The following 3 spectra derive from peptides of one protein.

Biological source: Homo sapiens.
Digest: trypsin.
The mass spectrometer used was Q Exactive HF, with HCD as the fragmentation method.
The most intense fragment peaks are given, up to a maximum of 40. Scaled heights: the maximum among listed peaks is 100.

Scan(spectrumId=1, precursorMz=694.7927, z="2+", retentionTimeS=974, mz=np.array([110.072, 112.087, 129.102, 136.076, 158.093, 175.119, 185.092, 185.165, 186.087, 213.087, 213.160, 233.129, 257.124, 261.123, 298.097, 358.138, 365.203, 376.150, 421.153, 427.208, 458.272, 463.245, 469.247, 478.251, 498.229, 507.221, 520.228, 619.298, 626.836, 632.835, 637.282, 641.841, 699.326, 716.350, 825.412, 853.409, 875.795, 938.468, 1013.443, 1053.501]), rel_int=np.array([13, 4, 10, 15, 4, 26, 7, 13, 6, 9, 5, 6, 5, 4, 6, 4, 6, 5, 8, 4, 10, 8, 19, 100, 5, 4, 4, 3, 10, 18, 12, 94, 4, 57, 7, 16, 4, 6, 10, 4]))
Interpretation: DPYC(+57.02)HPVC(+57.02)ANR, probability 0.90
Fragment matches: 110.072 = Imm-H, 112.087 = Imm-R-NH3, 136.076 = Imm-Y, 158.093 = y1-NH3, 175.119 = y1, 185.092 = a2, 213.087 = b2, 358.138 = b3-H2O, 376.150 = b3, 421.153 = int(PYC(+57.02)), 427.208 = y7²⁺, 507.221 = y8²⁺, 520.228 = y4, 619.298 = y5, 637.282 = y10²⁺, 699.326 = y6-NH3, 716.350 = y6, 853.409 = y7, 1013.443 = y8

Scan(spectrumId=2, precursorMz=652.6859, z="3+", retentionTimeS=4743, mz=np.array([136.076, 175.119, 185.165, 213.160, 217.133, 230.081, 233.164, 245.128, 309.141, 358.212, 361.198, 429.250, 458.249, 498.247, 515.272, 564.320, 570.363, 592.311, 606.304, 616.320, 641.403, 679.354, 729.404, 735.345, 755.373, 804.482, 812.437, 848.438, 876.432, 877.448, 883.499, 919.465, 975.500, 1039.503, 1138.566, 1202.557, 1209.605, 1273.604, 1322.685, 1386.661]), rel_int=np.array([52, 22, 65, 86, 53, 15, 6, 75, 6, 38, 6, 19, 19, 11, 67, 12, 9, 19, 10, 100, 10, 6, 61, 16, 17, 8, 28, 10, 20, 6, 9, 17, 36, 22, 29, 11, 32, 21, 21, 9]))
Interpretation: VLLPFIAYYM(+15.99)ITGPWR, probability 0.99
Fragment matches: 136.076 = Imm-Y, 175.119 = y1, 185.165 = a2, 213.160 = b2, 217.133 = int(PF-CO), 245.128 = int(PF), 358.212 = int(LPF), 361.198 = y2, 429.250 = int(PFIA), 458.249 = y3, 498.247 = y4-NH3, 515.272 = y4, 570.363 = b5, 592.311 = int(PFIAY), 616.320 = y5, 729.404 = y6, 755.373 = int(PFIAYY), 812.437 = y7-CH4SO, 876.432 = y7, 975.500 = y8-CH4SO, 1039.503 = y8, 1138.566 = y9-CH4SO, 1202.557 = y9, 1209.605 = y10-CH4SO, 1273.604 = y10, 1322.685 = y11-CH4SO

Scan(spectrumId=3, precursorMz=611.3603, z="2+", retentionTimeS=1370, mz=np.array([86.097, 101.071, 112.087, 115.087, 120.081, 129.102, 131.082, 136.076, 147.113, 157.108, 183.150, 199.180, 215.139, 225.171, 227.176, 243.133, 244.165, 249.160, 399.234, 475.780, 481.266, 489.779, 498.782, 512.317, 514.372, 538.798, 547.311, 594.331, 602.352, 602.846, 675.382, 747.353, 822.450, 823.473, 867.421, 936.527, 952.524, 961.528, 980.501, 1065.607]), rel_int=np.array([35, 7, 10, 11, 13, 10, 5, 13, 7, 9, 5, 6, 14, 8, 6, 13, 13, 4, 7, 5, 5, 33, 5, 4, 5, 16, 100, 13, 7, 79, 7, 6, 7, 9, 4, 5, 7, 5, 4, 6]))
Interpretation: RLELYFRPK, probability 0.99
Fragment matches: 86.097 = Imm-L/I, 112.087 = Imm-R-NH3, 120.081 = Imm-F, 129.102 = y1-H2O, 136.076 = Imm-Y, 147.113 = y1, 215.139 = int(LE-CO), 243.133 = int(LE), 244.165 = y2, 399.234 = b3, 481.266 = b7-NH3²⁺, 489.779 = b7²⁺, 512.317 = b4, 602.352 = precursor-H2O²⁺, 602.846 = precursor-NH3²⁺, 675.382 = b5, 822.450 = b6, 952.524 = y7, 961.528 = b7-NH3, 1065.607 = y8

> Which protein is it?
General transcription factor 3C polypeptide 5 (GTF3C5, Q9Y5Q8).

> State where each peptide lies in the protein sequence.
RLELYFRPK (59-67), DPYCHPVCANR (68-78), VLLPFIAYYMITGPWR (282-297).

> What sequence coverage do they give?
The peptides cover 36 of the 519 residues, i.e. 7%.